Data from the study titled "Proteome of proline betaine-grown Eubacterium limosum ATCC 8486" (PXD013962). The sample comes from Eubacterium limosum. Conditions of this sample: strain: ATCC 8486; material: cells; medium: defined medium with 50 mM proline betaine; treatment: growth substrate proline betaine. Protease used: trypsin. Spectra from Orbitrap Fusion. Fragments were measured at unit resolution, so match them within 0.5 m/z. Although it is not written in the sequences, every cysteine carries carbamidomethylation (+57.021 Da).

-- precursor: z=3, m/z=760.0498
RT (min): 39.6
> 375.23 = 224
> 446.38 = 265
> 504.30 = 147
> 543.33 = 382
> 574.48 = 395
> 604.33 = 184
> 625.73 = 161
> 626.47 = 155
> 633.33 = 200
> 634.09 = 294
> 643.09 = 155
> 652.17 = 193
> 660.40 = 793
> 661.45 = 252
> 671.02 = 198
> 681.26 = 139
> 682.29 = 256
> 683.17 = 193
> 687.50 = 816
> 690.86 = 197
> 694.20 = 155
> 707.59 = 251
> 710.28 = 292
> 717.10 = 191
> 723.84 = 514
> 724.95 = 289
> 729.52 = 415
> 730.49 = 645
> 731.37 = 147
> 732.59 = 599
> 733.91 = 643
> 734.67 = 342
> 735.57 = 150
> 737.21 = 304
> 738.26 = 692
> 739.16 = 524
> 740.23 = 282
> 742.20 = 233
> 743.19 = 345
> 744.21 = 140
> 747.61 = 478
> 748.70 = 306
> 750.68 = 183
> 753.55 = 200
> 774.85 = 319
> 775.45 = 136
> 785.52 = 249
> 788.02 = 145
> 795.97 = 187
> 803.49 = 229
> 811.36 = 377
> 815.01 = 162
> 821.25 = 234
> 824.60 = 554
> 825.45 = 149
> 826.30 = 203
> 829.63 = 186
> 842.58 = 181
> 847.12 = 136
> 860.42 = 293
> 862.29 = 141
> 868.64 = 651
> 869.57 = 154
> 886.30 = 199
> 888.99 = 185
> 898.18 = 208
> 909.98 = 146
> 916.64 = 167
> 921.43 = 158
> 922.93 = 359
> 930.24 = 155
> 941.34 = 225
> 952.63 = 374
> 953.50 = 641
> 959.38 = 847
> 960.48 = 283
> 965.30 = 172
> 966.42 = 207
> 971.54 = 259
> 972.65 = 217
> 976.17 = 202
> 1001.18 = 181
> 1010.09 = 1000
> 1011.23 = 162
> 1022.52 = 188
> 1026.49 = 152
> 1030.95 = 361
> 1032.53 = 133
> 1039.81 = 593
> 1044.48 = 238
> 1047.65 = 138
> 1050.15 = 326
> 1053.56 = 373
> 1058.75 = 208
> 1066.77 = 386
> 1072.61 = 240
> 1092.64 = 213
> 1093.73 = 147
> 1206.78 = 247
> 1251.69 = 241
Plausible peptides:
#1 SLQDVDMAVINGNYALQADLK	99%
Mods: none | Monoisotopic mass: 2277.1311 Da | Error: -1.5 ppm | Intensity explained: 31% | Bond coverage: 14 of 20 | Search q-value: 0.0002 | Neutral mass: 2277.128 Da
Fragment annotation: 1010.09 b19^2, 959.38 b9, 687.50 y6, 660.40 y12^2, 868.64 y16^2, 1039.81 y19^2, 574.48 y5, 1066.77 b20^2, 543.33 b5, 811.36 y15^2, 952.63 b18^2, 860.42 b8, 710.28 y13^2, 960.48 b9 isotope, 446.38 y4, 1206.78 y11, 1072.61 b10, 375.23 y3, 1092.64 y10, 921.43 y8, 1093.73 y10 isotope